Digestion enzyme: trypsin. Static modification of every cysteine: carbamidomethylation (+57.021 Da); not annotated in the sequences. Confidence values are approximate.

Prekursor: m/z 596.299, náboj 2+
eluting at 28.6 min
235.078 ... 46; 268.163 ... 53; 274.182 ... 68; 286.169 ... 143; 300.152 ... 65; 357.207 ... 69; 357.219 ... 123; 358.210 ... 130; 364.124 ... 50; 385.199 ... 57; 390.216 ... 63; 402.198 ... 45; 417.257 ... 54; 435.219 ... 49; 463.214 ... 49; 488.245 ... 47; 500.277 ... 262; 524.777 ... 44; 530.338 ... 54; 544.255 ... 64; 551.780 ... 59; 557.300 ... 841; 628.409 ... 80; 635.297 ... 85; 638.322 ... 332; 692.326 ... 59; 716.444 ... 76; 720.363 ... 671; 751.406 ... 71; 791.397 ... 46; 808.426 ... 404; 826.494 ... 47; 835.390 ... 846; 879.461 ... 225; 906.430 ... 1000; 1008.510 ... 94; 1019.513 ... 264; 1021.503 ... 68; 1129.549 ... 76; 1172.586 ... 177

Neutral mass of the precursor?
That works out to 1190.583 Da: (m/z − 1.00728) × 2.

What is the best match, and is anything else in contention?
{"ATLADYGPEVR": "99%"}

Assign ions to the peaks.
y8	906.430
y7	835.390
y5	557.300
y6	720.363
y9	1019.513
y4	500.277
b3	286.169
b4	357.219
b6	635.297
y2	274.182
internal LAD	300.152
y10-H2O^2	551.780
b7	692.326
b3-H2O	268.163
internal LADY	463.214
Likely co-fragmented peptide: AIEAGISVYNR, charge 2, m/z 596.81; its peaks: y5 638.322, y6 751.406, y7 808.426, y8 879.461, y9 1008.510